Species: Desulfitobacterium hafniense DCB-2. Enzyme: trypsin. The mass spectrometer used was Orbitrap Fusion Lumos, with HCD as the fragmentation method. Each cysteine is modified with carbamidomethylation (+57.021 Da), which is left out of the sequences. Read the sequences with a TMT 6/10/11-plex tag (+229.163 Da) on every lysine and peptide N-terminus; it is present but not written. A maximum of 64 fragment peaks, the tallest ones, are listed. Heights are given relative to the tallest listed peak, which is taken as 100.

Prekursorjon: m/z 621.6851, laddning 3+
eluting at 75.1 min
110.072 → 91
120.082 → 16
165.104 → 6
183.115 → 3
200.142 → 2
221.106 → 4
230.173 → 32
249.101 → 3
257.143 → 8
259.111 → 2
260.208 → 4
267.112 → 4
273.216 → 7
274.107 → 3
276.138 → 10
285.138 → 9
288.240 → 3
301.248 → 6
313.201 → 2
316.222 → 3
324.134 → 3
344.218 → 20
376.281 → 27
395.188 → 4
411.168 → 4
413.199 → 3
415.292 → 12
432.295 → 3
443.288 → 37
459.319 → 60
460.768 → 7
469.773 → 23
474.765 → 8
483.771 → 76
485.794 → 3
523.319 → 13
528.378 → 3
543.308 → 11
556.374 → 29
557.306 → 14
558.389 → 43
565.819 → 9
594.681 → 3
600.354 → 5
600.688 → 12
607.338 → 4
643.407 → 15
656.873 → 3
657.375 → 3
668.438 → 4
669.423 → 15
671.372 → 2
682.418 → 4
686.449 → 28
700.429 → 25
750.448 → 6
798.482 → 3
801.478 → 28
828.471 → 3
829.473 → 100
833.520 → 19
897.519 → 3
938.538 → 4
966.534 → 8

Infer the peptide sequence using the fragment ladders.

Precursor at m/z 621.6851 and 3+, hence neutral mass 1862.033 Da.

y series, C-terminal residue first, counted from water plus a proton (19.018):
y1 376.281: +357.263 = K(+229.16)
y2 523.319: +147.038 = M(+15.99)
y4 750.448: +227.129 = possibly A + R, or L/I + N, or Q + V
y5 897.519: +147.071 = F
Spacing between the final y ion and MH+: 965.52 = an open gap

b series, N-terminal residue first, counted from a proton (1.007):
b1 344.218: +343.211 = N with the terminal +229.16
b2 443.288: +99.070 = V
b3 556.374: +113.086 = L/I
b4 643.407: +87.033 = S
b5 700.429: +57.022 = G
b6 829.473: +129.044 = E
b7 966.534: +137.061 = H

Together the steps give NVLSGEHF[227.129 Da]M[+15.9949]K, with each open stretch written as its mass. Any L could be I.

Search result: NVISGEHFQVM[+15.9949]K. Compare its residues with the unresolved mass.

227.129: QV, 227.127 by calculation
Its calculated mass is 1862.013 Da, and the precursor gives 1862.033.

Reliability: 0.99
Identified fragments:
mz,ion
110.072,imm. H
120.082,imm. F
230.173,tag ion
249.101,internal EH-H2O
257.143,internal HF-CO
267.112,internal EH
274.107,internal SGE
276.138,internal FQ
285.138,internal HF
316.222,a1
324.134,internal GEH
344.218,b1
376.281,y1
411.168,internal SGEH
413.199,internal HFQ
415.292,a2
443.288,b2
459.319,y2-CH4SO
474.765,b7-H2O 2+
483.771,b7 2+
523.319,y2
528.378,a3
556.374,b3
557.306,b8 2+
558.389,y3-CH4SO
600.354,precursor-CH4SO 3+
643.407,b4
682.418,b5-H2O
686.449,y4-CH4SO
700.429,b5
750.448,y4
801.478,a6
829.473,b6
833.520,y5-CH4SO
897.519,y5
938.538,a7
966.534,b7